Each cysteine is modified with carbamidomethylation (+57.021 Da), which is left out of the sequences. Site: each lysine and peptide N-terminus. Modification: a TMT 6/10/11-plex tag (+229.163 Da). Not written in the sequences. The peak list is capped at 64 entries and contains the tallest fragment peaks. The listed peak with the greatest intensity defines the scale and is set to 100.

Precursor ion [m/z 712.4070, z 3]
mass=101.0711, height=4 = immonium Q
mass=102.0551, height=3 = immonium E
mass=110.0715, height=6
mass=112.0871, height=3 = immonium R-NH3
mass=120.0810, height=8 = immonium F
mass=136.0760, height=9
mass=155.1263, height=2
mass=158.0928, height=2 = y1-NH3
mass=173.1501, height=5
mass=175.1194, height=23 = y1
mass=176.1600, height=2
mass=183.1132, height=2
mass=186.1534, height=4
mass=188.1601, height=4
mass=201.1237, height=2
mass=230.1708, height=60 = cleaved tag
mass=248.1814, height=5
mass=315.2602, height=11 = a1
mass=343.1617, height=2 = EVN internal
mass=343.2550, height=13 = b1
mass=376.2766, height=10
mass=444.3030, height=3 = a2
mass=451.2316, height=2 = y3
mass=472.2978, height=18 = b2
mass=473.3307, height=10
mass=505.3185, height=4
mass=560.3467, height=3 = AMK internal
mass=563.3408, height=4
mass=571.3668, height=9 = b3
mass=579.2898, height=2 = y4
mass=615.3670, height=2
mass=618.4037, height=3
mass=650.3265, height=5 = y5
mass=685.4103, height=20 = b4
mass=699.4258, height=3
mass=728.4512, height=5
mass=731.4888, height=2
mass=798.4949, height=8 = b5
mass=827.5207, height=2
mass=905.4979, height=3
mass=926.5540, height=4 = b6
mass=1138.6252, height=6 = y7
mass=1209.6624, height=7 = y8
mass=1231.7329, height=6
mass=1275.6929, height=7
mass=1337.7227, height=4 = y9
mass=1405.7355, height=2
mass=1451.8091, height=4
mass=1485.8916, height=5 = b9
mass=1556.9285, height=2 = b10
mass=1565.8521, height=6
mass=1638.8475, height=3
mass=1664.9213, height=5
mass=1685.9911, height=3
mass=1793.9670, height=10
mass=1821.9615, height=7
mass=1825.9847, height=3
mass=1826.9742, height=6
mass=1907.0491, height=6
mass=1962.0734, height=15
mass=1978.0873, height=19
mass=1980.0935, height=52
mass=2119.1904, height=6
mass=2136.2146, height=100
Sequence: LEVNLQAMKAQFER - 0.99
Calculated mass: 2134.1974 Da; Mass error: +0.8 ppm; Share of listed intensity explained: 39%; Bonds covered: 11 of 13; Observed mass: 2134.199 Da

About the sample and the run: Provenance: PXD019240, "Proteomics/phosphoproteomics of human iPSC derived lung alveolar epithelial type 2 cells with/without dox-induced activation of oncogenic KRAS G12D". Sampled organism(s): Homo sapiens. Sample details: strain: iPSC line with NKX2-1 GFP and SFTPC tdTomato reporters; material: iPSC-derived alveolar epithelial type 2 cells; genotype: doxycycline-inducible KRAS G12D in AAVS1; extract: whole proteome; tmt mix: doxycycline vs vehicle. The protease here was trypsin. The instrument was Q Exactive HF-X. Multiply charged fragments may be listed at their singly charged m/z, since the data were charge-deconvoluted.